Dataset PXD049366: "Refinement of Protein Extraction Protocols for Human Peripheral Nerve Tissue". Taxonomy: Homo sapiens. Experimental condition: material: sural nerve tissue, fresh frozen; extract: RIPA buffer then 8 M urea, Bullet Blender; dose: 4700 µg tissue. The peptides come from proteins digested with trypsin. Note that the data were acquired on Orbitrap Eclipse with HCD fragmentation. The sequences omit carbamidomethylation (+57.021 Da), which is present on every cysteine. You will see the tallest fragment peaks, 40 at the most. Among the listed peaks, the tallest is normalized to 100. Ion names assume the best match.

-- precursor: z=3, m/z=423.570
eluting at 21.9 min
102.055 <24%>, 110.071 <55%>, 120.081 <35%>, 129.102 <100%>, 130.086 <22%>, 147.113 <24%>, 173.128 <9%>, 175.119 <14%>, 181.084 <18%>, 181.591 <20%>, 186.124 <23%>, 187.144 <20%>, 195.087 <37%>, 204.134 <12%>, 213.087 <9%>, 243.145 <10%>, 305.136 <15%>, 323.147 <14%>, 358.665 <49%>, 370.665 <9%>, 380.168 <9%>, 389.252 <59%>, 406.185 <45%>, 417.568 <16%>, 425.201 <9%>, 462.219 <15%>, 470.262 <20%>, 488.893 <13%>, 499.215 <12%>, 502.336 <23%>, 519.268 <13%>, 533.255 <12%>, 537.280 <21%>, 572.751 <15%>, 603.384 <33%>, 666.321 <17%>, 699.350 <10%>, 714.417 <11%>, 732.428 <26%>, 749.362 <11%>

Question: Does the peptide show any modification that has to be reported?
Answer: Negative.

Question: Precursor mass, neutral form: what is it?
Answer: 1267.688 Da, i.e. (m/z − 1.00728) × 3.

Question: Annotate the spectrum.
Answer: [(147.11, "y1"), (389.25, "y4"), (502.34, "y5"), (603.38, "y6"), (732.43, "y7"), (195.09, "b2"), (323.15, "b3"), (537.28, "b5"), (666.32, "b6"), (129.10, "y1-18"), (130.09, "y1-17"), (714.42, "y7-18"), (305.14, "b3-18"), (406.19, "b4-18"), (519.27, "b5-18"), (749.36, "b7-18"), (417.57, "p-18(3+)"), (186.12, "int GK"), (243.15, "int GGK"), (102.06, "E immonium"), (110.07, "H immonium")]

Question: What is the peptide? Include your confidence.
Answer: HGQTLETLGGKK [99%]

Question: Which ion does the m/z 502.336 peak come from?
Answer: The identity of the m/z 502.336 peak is y5: the last 5 residues (LGGKK), charge 1+.

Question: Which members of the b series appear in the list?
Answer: b2, b3, b5 and b6.

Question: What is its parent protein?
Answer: Transforming growth factor-beta-induced protein ig-h3 (TGFBI, Q15582), residues 451 to 462.